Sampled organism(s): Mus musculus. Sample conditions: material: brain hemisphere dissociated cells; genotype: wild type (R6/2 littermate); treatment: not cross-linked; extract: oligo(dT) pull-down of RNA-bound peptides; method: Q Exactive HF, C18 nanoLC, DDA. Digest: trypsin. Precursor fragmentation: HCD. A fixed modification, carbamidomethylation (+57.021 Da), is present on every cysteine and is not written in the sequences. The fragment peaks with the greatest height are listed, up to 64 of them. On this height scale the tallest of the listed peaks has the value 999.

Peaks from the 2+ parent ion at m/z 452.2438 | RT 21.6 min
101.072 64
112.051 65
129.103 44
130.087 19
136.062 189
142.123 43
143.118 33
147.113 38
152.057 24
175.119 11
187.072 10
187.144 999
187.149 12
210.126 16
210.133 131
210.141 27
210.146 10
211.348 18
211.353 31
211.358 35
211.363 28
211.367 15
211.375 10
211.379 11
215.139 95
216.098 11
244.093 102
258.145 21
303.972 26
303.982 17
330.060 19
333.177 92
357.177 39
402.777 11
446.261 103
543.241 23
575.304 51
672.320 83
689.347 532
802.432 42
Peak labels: y1-H2O = 129.103, y1-NH3 = 130.087, y1 = 147.113, int GE = 187.072, a2 = 187.144, b2 = 215.139, int NE-CO = 216.098, int NE = 244.093, y2-H2O = 258.145, y3 = 333.177, int INE = 357.177, y4 = 446.261, y5 = 575.304, y6-NH3 = 672.320, y6 = 689.347, y7 = 802.432
Best hit: TINELGEK (0.99)
Molecular formula: C38H66N10O15
Calculated mass: 902.4709 Da
Precursor mass error: +2.4 ppm
Bonds covered: 6 of 7
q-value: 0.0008
Neutral mass: 902.473 Da
Stretches of unproven order: G6-E7